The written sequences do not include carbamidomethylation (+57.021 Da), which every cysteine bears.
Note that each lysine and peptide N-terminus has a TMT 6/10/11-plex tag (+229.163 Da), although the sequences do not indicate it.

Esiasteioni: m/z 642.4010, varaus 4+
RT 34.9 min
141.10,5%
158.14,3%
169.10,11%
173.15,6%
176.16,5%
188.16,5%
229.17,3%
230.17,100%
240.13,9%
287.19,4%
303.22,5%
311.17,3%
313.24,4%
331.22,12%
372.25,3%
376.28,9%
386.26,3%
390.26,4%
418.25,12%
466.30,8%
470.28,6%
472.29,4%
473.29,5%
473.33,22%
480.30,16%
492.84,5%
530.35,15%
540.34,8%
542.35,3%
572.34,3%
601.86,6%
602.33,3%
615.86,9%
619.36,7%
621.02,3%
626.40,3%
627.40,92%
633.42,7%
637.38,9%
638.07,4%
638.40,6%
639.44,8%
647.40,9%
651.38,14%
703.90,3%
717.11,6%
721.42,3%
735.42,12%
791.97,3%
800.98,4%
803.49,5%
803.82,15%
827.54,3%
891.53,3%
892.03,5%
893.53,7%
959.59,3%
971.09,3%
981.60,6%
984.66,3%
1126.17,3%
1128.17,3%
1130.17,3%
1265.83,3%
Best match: TSPSKPSSAPALKPGPK - high, 99%
Theoretical neutral mass: 2565.5665 Da
Mass error: +3.2 ppm
Organism: Mus musculus
Order not fixed by the main ion series: P3-S4, P6-S7, P10-A11
Peak labels: 141.10 (int AP-CO), 169.10 (int AP), 230.17 (cleaved tag), 240.13 (int APA), 303.22 (a1+), 331.22 (b1+), 376.28 (y1+), 390.26 (a2+), 418.25 (b2+), 473.33 (y2+), 480.30 (b5++), 492.84 (y5++), 530.35 (y3+), 542.35 (int PSK), 572.34 (b7++), 602.33 (b4+), 615.86 (b8++), 627.40 (y4+), 633.42 (y8++), 639.44 (int PALK), 647.40 (b13+++), 651.38 (b9++), 717.11 (y15+++), 735.42 (b11++), 791.97 (b12++), 959.59 (b5+), 984.66 (y5+), 1265.83 (y8+)

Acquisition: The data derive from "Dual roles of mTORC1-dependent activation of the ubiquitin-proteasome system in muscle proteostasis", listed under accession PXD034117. The biological source of the sample is Mus musculus. Gastrocnemius or tibialis anterior lysed in SDC, trypsin digested, TMT 10-plex labeled, high-pH fractionated into 12 fractions; nanoLC (EASY-nLC 1000, C18, 90 min gradient) on Q Exactive HF, HCD. Experimental condition: material: skeletal muscle. The sample was digested using trypsin. Acquired on Q Exactive HF.